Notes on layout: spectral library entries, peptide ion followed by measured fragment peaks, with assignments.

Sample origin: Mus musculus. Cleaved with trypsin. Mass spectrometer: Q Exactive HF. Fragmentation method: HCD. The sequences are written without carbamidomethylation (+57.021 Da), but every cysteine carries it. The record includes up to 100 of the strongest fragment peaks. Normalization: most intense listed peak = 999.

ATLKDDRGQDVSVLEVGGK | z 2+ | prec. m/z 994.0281
  {1984.764, 69}
  {1784.914, 79}
  {1728.921, 159}
  {1726.896, 282} [b16]
  {1627.832, 665} [b15]
  {1573.789, 92} [y15]
  {1499.778, 275}
  {1498.797, 307} [b14]
  {1470.790, 120} [a14]
  {1458.743, 142} [y14]
  {1385.702, 320} [b13]
  {1357.700, 117} [a13]
  {1355.706, 70}
  {1343.724, 187} [y13]
  {1286.612, 59}
  {1199.591, 251} [b11]
  {1135.555, 80}
  {1100.536, 635} [b10]
  {1002.550, 79} [y10]
  {986.506, 286}
  {985.517, 692} [b9]
  {985.020, 301} [p-18^2+]
  {930.995, 56}
  {929.973, 87}
  {887.518, 424} [y9]
  {864.438, 80}
  {863.948, 96} [b16^2+]
  {860.391, 73}
  {849.967, 90}
  {814.417, 439} [b15^2+]
  {806.417, 85}
  {800.424, 139} [b7]
  {788.452, 218} [y8]
  {750.385, 102}
  {749.893, 140} [b14^2+]
  {741.385, 68} [b14-17^2+]
  {735.894, 70}
  {729.880, 88} [y14^2+]
  {714.354, 77}
  {701.419, 109} [y7]
  {693.362, 111} [b13^2+]
  {684.352, 82} [b13-18^2+]
  {679.360, 87}
  {675.836, 60}
  {672.368, 81} [y13^2+]
  {644.323, 197} [b6]
  {643.821, 96} [b12^2+]
  {602.350, 455} [y6]
  {595.271, 53}
  {529.299, 180} [b5]
  {511.290, 68} [b5-18]
  {489.266, 391} [y5]
  {471.253, 121} [y5-18]
  {360.225, 999} [y4]
  {343.209, 72}
  {342.205, 62} [int. VLE]
  {303.972, 121}
  {303.932, 98}
  {268.165, 106} [b3-18]
  {261.156, 823} [y3]
  {248.618, 66}
  {243.136, 56} [int. LE]
  {226.120, 53}
  {204.134, 192} [y2]
  {186.123, 69} [y2-18]
  {147.113, 114} [y1]
How sure: 99%

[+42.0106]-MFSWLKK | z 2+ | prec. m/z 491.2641
  {808.471, 190} [y6]
  {793.445, 72}
  {790.459, 18} [y6-18]
  {680.362, 192}
  {671.383, 13}
  {661.403, 248} [y5]
  {626.361, 12}
  {576.227, 26} [b4-18]
  {574.371, 128} [y4]
  {567.278, 83}
  {535.262, 12}
  {534.269, 34} [int. FSWL]
  {516.252, 17}
  {511.255, 15}
  {506.278, 17}
  {482.256, 21} [p-18^2+]
  {468.256, 24}
  {467.757, 16}
  {461.274, 15}
  {452.250, 129}
  {447.226, 25}
  {421.250, 16}
  {421.188, 72} [int. FSW]
  {408.162, 39} [b3]
  {404.797, 15}
  {404.739, 216} [y6^2+]
  {403.175, 102} [int. FSW-18]
  {396.231, 19} [y6-17^2+]
  {395.735, 26} [y6-18^2+]
  {390.148, 50} [b3-18]
  {388.291, 113} [y3]
  {387.200, 41} [int. SWL]
  {384.717, 21}
  {376.188, 47}
  {370.279, 16} [y3-18]
  {342.201, 25}
  {334.139, 41}
  {331.205, 19} [y5^2+]
  {321.127, 88} [b2]
  {305.182, 95}
  {303.947, 33}
  {300.170, 75}
  {287.173, 13}
  {283.144, 70}
  {275.208, 158} [y2]
  {274.119, 90} [int. SW]
  {272.175, 320}
  {270.146, 12}
  {263.102, 20}
  {261.161, 13}
  {258.180, 12} [y2-17]
  {257.199, 49} [y2-18]
  {255.149, 274}
  {246.124, 16} [int. SW-28]
  {242.186, 96} [int. LK]
  {235.107, 72} [int. FS]
  {234.169, 14}
  {234.145, 168}
  {229.117, 20}
  {227.176, 15}
  {227.154, 54}
  {219.113, 20}
  {216.135, 36}
  {207.113, 77} [int. FS-28]
  {201.124, 12}
  {200.143, 103}
  {199.181, 17}
  {198.128, 37}
  {187.087, 63}
  {175.119, 21}
  {174.058, 198} [b1]
  {170.077, 16}
  {170.060, 301}
  {160.075, 20}
  {159.092, 480} [imm. W]
  {159.078, 15}
  {157.133, 12}
  {147.113, 210} [y1]
  {146.077, 16}
  {146.063, 461} [a1]
  {144.081, 22}
  {143.118, 14}
  {136.075, 40}
  {133.043, 15}
  {132.081, 129}
  {130.086, 129} [y1-17]
  {130.065, 97}
  {129.102, 329} [y1-18]
  {120.081, 999} [imm. F]
  {120.071, 17}
  {110.072, 27}
  {104.053, 264} [imm. M]
  {102.055, 13}
  {101.107, 13} [imm. K]
  {98.060, 132}
  {86.097, 221} [imm. L/I]
  {84.081, 188} [imm. K-17]
  {84.045, 21}
  {72.081, 44}
  {70.066, 26}
How sure: 99%

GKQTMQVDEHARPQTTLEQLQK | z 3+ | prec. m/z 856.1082
  {1238.582, 301}
  {1237.591, 216}
  {1211.097, 159}
  {1191.088, 335} [y20^2+]
  {1185.651, 260} [y10]
  {1183.081, 360} [y20-17^2+ iso1]
  {1182.576, 207} [y20-17^2+]
  {1146.554, 232} [b20^2+]
  {1138.568, 143}
  {1127.074, 999} [y19^2+]
  {1118.548, 141} [y19-17^2+]
  {1118.032, 157}
  {1090.025, 348} [b19^2+]
  {1081.019, 135} [b19-18^2+]
  {1076.542, 741} [y18^2+]
  {1068.521, 147}
  {1043.506, 141}
  {1035.528, 148}
  {1026.482, 303}
  {1026.001, 272} [b18^2+]
  {1011.022, 365} [y17^2+]
  {1002.515, 336} [y17-17^2+]
  {1002.013, 163} [y17-18^2+]
  {967.440, 103}
  {946.992, 446} [y16^2+]
  {938.477, 177} [y16-17^2+]
  {933.940, 138}
  {897.460, 571} [y15^2+]
  {851.414, 148}
  {850.434, 512} [p-17^3+]
  {850.104, 232} [p-18^3+]
  {845.417, 147} [b15-18^2+]
  {839.946, 475} [y14^2+]
  {838.396, 120}
  {835.402, 107}
  {831.436, 175} [y14-17^2+]
  {807.905, 135}
  {802.927, 404}
  {802.421, 126}
  {789.057, 356}
  {788.729, 222}
  {788.382, 150}
  {783.386, 132}
  {782.725, 145}
  {775.421, 301} [y13^2+]
  {773.404, 139} [b7]
  {764.438, 202}
  {758.437, 108} [y6]
  {707.387, 174}
  {706.897, 162} [y12^2+]
  {671.379, 119} [y11^2+]
  {663.829, 371}
  {645.350, 149} [y5]
  {642.332, 113}
  {546.268, 196} [b5]
  {516.314, 267} [y4]
  {509.272, 102}
  {498.307, 116}
  {457.392, 99}
  {415.229, 349} [b4]
  {397.218, 183} [b4-18]
  {388.255, 288} [y3]
  {361.149, 95}
  {344.324, 98}
  {314.183, 550} [b3]
  {296.170, 357} [b3-18]
  {279.146, 157}
  {275.171, 368} [y2]
  {258.145, 383} [y2-17]
  {257.160, 245} [y2-18]
  {256.126, 115}
  {242.150, 117} [int. QL]
  {240.133, 114}
  {231.414, 105}
  {228.134, 123} [int. QV]
  {212.334, 165}
  {212.313, 217}
  {205.097, 181}
  {186.124, 742} [b2]
How sure: 99%

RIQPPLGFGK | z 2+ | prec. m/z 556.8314
  {984.569, 60}
  {976.556, 55}
  {966.560, 121} [b9]
  {957.545, 30}
  {938.545, 56}
  {909.530, 140} [b8]
  {881.536, 139} [a8]
  {871.432, 82}
  {870.472, 58}
  {864.463, 39}
  {813.491, 106}
  {802.412, 50}
  {800.446, 45}
  {778.361, 59}
  {769.355, 44}
  {762.466, 231} [b7]
  {752.374, 45}
  {741.378, 30}
  {717.414, 97}
  {715.414, 162} [y7]
  {714.336, 83}
  {713.844, 65}
  {705.440, 129} [b6]
  {705.323, 57}
  {697.415, 31}
  {678.444, 32}
  {677.451, 99}
  {672.388, 45}
  {671.368, 102}
  {654.328, 31}
  {653.311, 40}
  {649.788, 34}
  {647.320, 41}
  {646.373, 45}
  {618.358, 56} [y6]
  {600.337, 64}
  {583.278, 55}
  {548.321, 101} [p-17^2+]
  {547.825, 64} [p-18^2+]
  {533.717, 31}
  {529.295, 36}
  {524.255, 30}
  {495.306, 30} [b4]
  {456.258, 38}
  {408.226, 123} [y4]
  {398.252, 327} [b3]
  {373.183, 44}
  {370.252, 41} [a3]
  {351.200, 99} [y3]
  {303.946, 54}
  {301.128, 44}
  {296.681, 48} [b5^2+]
  {293.107, 33}
  {275.207, 67}
  {273.134, 61}
  {267.116, 56}
  {248.155, 60}
  {244.165, 101}
  {244.130, 31}
  {243.135, 43}
  {232.140, 34}
  {229.119, 34}
  {226.154, 44}
  {226.120, 48}
  {215.139, 120}
  {211.144, 38}
  {204.134, 381} [y2]
  {201.123, 34}
  {201.087, 39}
  {200.139, 33}
  {199.180, 194}
  {187.144, 65}
  {187.107, 31} [y2-17]
  {186.123, 161} [y2-18]
  {185.165, 68}
  {185.128, 37}
  {183.149, 35}
  {183.113, 33}
  {175.119, 155}
  {173.092, 33}
  {169.097, 53}
  {157.133, 58}
  {155.081, 32}
  {147.113, 364} [y1]
  {141.102, 41}
  {136.087, 31}
  {136.076, 173}
  {130.086, 249} [y1-17]
  {129.102, 957} [y1-18]
  {120.081, 332} [imm. F]
  {112.087, 47} [imm. R-17]
  {110.072, 205}
  {104.053, 139}
  {102.055, 76}
  {101.107, 46} [imm. K]
  {101.071, 71} [imm. Q]
  {86.103, 42}
  {86.097, 999} [imm. L/I]
  {84.081, 606} [imm. K-17]
  {84.045, 110} [imm. Q-17]
How sure: 99%